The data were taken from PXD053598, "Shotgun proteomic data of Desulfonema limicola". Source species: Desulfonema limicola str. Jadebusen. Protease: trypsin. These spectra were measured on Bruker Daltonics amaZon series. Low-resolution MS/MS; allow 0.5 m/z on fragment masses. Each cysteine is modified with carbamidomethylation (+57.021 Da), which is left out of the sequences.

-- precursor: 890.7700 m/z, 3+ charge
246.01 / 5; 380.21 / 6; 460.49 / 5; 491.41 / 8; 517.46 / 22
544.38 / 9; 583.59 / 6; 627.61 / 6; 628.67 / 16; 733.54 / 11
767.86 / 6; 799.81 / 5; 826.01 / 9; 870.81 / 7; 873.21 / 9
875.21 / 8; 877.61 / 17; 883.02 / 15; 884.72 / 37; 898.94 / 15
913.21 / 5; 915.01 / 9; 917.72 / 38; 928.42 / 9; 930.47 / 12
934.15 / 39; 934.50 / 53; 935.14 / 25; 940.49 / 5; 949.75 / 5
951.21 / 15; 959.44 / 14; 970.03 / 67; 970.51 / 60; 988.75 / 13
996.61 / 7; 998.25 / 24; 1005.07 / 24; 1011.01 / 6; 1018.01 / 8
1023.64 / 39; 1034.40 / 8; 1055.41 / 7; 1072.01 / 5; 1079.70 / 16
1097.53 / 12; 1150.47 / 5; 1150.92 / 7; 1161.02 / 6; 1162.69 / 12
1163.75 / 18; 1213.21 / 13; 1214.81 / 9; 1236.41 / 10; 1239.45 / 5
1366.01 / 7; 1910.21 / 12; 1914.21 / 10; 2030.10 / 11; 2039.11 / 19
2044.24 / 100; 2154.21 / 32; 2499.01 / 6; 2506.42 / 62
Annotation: 460.49 y4+; 517.46 y5+; 733.54 y7+; 917.72 y9+; 988.75 y10+; 2044.24 y20+; 627.61 b6+; 877.61 b17++; 934.15 b18++; 1034.40 b20++; 2154.21 b21+; 1162.69 b23++; 1213.21 b24++; 1214.81 y12-H2O+; 2506.42 b25-H2O+; 2039.11 a20+; 884.72 precursor-H2O+++
Sequence: EAVVIDPGDDADQILMALAESGLTVK
Reliability: very likely
PTMs: none; Monoisotopic mass: 2669.3470 Da; Precursor error: -22.0 ppm; Backbone bonds with an ion: 10 of 25; Protein's organism: Desulfonema limicola; Order not shown by the fragments: E1-D6, P7-M16, V25-K26